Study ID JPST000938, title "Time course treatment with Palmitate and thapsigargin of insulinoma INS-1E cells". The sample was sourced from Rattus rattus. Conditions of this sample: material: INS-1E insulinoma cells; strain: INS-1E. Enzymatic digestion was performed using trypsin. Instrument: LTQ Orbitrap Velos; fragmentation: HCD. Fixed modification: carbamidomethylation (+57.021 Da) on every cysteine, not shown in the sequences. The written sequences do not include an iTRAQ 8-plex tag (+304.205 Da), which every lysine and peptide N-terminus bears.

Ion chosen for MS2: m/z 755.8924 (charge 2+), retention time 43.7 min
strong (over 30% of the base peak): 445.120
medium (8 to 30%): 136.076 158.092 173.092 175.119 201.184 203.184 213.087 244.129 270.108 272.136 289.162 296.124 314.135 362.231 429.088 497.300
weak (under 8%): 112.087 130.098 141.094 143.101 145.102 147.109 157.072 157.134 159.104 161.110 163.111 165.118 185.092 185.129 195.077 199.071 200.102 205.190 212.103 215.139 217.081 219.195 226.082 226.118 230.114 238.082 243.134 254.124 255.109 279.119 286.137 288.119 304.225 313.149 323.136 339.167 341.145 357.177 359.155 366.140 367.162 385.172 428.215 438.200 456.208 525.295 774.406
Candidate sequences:
- GYPDTAALENR (very high)
PTMs: only the fixed ones
Chemical formula: C58[13C]7H103N18[15N]O22
Precursor error: -1.8 ppm
Intensity explained: 39%
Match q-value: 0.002
Peaks accounted for: 112.087 Imm-R-17, 136.076 Imm-Y, 158.092 y1-17, 175.119 y1, 226.118 TAA-18 internal, 244.129 TAA internal, 270.108 DTA-18 internal, 272.136 y2-17, 288.119 DTA internal, 289.162 y2, 296.124 PDT-18 internal, 314.135 PDT internal, 339.167 LEN-18 internal, 357.177 LEN internal, 359.155 DTAA internal, 362.231 b1, 385.172 PDTA internal, 428.215 ALEN internal, 456.208 PDTAA internal, 497.300 a2, 525.295 b2, 774.406 y7